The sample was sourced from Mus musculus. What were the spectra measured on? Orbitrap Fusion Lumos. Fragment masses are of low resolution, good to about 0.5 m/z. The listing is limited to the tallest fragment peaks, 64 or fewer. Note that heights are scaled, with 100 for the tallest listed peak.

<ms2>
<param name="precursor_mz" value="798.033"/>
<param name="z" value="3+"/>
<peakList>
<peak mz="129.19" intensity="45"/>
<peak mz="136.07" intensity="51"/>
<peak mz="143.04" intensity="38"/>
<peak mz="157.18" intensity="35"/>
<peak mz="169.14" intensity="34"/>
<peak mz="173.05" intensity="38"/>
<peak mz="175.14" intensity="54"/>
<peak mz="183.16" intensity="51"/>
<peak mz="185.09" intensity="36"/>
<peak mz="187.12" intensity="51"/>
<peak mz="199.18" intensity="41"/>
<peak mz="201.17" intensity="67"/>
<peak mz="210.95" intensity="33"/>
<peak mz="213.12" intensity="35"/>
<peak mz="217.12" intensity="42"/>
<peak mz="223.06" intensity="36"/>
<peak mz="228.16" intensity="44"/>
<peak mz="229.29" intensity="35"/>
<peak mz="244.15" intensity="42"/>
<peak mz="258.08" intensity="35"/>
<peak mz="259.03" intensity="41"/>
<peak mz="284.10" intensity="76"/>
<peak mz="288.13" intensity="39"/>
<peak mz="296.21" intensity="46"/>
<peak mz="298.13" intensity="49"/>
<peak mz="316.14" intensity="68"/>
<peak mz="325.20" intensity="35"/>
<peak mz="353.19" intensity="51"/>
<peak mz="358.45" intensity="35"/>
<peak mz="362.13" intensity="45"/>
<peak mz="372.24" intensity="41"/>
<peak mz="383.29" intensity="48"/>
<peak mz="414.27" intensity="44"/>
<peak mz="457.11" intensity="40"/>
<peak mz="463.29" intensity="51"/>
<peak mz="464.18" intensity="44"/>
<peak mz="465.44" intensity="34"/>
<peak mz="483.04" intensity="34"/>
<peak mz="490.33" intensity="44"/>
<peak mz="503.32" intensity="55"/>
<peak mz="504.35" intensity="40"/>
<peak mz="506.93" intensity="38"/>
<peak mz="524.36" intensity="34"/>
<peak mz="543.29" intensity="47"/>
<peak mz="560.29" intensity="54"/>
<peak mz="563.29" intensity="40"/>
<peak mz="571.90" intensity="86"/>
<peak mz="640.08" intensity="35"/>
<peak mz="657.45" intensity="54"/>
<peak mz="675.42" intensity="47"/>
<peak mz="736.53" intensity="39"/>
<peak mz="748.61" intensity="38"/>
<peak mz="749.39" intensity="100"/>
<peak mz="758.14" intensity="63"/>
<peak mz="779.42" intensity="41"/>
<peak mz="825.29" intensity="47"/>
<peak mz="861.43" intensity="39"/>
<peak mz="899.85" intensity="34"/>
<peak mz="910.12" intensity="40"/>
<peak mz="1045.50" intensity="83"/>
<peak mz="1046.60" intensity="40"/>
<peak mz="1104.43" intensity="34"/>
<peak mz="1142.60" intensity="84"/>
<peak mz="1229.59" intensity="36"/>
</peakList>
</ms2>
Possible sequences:
1) SDLFLPPS[+79.9663]PESPPSWGDNLTR | 65%
2) SDLFLPPSPES[+79.9663]PPSWGDNLTR | 30%
Species: Mus musculus
Measured neutral mass: 2391.077 Da
Interpreted peaks, taking the likeliest candidate: 157.18 (y1-H2O); 175.14 (y1 or a2); 288.13 (a3); 316.14 (b3); 463.29 (b4); 503.32 (y4); 571.90 (y10 2+); 675.42 (y6); 861.43 (y7); 1045.50 (y9); 1046.60 (y9 M+1); 1142.60 (y10); 1229.59 (y11)